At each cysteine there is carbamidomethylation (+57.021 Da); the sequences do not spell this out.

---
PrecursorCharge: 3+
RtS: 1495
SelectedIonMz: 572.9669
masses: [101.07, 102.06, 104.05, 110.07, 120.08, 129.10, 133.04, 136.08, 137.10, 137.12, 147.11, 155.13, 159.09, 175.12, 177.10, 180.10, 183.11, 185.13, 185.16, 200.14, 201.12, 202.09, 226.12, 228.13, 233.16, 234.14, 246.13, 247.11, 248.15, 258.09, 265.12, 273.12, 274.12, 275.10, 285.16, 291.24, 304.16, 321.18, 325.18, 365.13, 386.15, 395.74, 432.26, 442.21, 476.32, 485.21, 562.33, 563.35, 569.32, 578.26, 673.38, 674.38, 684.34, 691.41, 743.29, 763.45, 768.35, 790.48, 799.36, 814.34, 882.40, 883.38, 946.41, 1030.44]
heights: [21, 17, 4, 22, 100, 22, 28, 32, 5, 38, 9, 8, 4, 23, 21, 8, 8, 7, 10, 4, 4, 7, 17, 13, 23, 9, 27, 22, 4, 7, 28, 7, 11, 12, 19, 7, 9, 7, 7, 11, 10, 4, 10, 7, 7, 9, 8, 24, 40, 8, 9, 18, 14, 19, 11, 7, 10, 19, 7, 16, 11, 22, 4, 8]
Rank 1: CPQVEEAIVQSGQK(+8.01)K(+8.01) (almost certain)
Mass error: -3.4 ppm
Intensity explained: 28%
Backbone bonds with an ion: 11 of 14
Protein match: Guanine nucleotide-binding protein-like 3 (GNL3, Q9BVP2)
Protein's organism: Homo sapiens
Precursor neutral mass: 1715.879 Da
Order not fixed by the main ion series: C1-P2, G12-Q13
Peak labels:
- 137.12: y(1)-H2O+
- 133.04: a(1)+
- 563.35: y(5)+
- 101.07: Q immonium
- 691.41: y(6)+
- 790.48: y(7)+
- 674.38: y(6)-NH3+
- 102.06: E immonium
- 814.34: b(7)+
- 743.29: b(6)+
- 386.15: b(3)+
- 485.21: b(4)+
- 155.13: y(1)+
- 476.32: y(4)+
- 258.09: b(2)+
- 291.24: y(2)+
- 395.74: y(7)++

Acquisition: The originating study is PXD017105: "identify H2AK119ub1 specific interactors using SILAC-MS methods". Sample species: Homo sapiens. Recorded for this sample: strain: HEK293T; material: nuclear extract pull-down; extract: mononucleosome pull-down, in-gel digest; bait: H2AK119ub1 mononucleosome and unmodified H2A mononucleosome mixed. The proteins had been digested by trypsin. Run on Q Exactive, fragmented with HCD.